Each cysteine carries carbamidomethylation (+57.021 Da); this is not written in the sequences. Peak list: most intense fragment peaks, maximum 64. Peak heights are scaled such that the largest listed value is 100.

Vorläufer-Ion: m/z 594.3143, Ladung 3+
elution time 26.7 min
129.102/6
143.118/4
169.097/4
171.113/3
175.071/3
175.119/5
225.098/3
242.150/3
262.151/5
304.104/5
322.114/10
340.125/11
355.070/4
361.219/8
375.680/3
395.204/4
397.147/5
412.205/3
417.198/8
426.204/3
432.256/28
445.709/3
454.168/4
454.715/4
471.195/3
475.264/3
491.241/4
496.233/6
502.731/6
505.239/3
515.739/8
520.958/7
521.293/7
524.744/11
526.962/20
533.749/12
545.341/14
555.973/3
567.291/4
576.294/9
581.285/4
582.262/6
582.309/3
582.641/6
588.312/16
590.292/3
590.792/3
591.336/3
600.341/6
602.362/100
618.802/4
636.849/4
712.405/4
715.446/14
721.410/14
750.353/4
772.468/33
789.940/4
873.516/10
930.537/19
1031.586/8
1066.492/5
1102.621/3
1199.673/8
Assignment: DSHGGKPATGTGIGLAVSR, near certain, 99%
Calculated monoisotopic mass: 1779.9228 Da | Error: -0.9 ppm | Intensity explained: 84% | Backbone bonds with an ion: 18 of 18 | Taxon: Escherichia coli
Matched peaks: {"602.36": "y6", "772.47": "y8", "432.26": "y4", "526.96": "y17 3+", "930.54": "y10", "588.31": "prec-H2O 3+", "715.45": "y7", "721.41": "y16 2+", "545.34": "y5", "533.75": "b12 2+", "524.74": "b12-H2O 2+", "340.13": "b3", "873.52": "y9", "322.11": "b3-H2O", "1031.59": "y11", "417.20": "b9-H2O 2+", "1199.67": "y13", "361.22": "y3", "496.23": "b11-H2O 2+", "582.26": "b6", "600.34": "y13 2+", "1066.49": "b12", "397.15": "b4", "262.15": "y2", "175.12": "y1", "143.12": "int GI-CO", "618.80": "b14 2+", "712.41": "y16-H2O 2+", "581.29": "b13-H2O 2+", "750.35": "b8", "169.10": "int PA", "454.17": "b5", "454.72": "b10 2+", "789.94": "y17 2+", "426.20": "b9 2+", "591.34": "y13-H2O 2+", "375.68": "b8 2+", "555.97": "y18 3+", "505.24": "b11 2+", "225.10": "int SH", "590.79": "b13 2+ isotope", "590.29": "b13 2+", "445.71": "b10-H2O 2+", "1102.62": "y12", "175.07": "a2", "171.11": "int GI", "242.15": "int GLA"}

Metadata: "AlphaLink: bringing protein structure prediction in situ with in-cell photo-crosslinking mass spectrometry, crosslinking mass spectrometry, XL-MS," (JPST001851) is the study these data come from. Taxon: Escherichia coli. Sample conditions: run type: fraction series; strain: K12; material: cells; treatment: photo-leucine labelling and in-cell UV crosslinking; dose: 0.75 mM photo-leucine; time: 22 h growth; medium: M9 minimal medium with 0.2% glucose; extract: membrane fraction, crosslinked peptides enriched by SCX and SEC; fraction: SCX20_SEC10. Digest: trypsin. Spectrometer: Orbitrap Fusion Lumos.